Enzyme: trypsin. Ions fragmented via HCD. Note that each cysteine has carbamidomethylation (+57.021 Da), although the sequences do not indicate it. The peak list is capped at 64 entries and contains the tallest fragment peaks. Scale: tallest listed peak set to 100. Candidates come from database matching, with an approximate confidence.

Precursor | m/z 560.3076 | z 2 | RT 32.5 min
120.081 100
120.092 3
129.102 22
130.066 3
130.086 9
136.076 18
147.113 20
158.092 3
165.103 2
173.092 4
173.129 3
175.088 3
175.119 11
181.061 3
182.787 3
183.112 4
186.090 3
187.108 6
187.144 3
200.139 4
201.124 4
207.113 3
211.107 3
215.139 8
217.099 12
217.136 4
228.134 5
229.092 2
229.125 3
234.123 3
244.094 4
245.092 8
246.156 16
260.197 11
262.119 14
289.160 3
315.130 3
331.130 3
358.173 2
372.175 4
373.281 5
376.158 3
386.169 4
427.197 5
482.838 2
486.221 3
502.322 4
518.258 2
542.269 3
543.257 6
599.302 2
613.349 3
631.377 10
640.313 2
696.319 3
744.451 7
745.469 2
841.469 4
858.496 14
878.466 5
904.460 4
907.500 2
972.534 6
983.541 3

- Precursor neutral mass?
  1118.601 Da, which is the difference m/z − 1.00728 multiplied by 2.

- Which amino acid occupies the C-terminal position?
  Residue: lysine (K).

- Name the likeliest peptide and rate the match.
  FNNLEELIK
ID confidence: 99%

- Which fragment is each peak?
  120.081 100 imm. F
120.092 3 n/a
129.102 22 y1-H2O
130.066 3 n/a
130.086 9 y1-NH3
136.076 18 n/a
147.113 20 y1
158.092 3 n/a
165.103 2 n/a
173.092 4 n/a
173.129 3 n/a
175.088 3 n/a
175.119 11 n/a
181.061 3 n/a
182.787 3 n/a
183.112 4 n/a
186.090 3 n/a
187.108 6 n/a
187.144 3 n/a
200.139 4 NL-CO internal
201.124 4 n/a
207.113 3 n/a
211.107 3 n/a
215.139 8 n/a
217.099 12 n/a
217.136 4 n/a
228.134 5 NL internal
229.092 2 NN internal
229.125 3 n/a
234.123 3 a2
244.094 4 n/a
245.092 8 b2-NH3
246.156 16 n/a
260.197 11 y2
262.119 14 b2
289.160 3 n/a
315.130 3 n/a
331.130 3 n/a
358.173 2 n/a
372.175 4 LEE internal
373.281 5 y3
376.158 3 b3
386.169 4 n/a
427.197 5 n/a
482.838 2 n/a
486.221 3 NLEE internal
502.322 4 y4
518.258 2 n/a
542.269 3 n/a
543.257 6 n/a
599.302 2 n/a
613.349 3 y5-H2O
631.377 10 y5
640.313 2 n/a
696.319 3 n/a
744.451 7 y6
745.469 2 n/a
841.469 4 y7-NH3
858.496 14 y7
878.466 5 n/a
904.460 4 n/a
907.500 2 n/a
972.534 6 y8
983.541 3 n/a

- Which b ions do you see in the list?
  b2 and b3.

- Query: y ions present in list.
  y1, y2, y3, y4, y5, y6, y7 and y8.

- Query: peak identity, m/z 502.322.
  Peak m/z 502.322 -> y4: the last 4 residues (ELIK), charge 1+.

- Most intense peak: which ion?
  m/z 120.081 is labelled imm. F, which refers to the immonium ion of phenylalanine.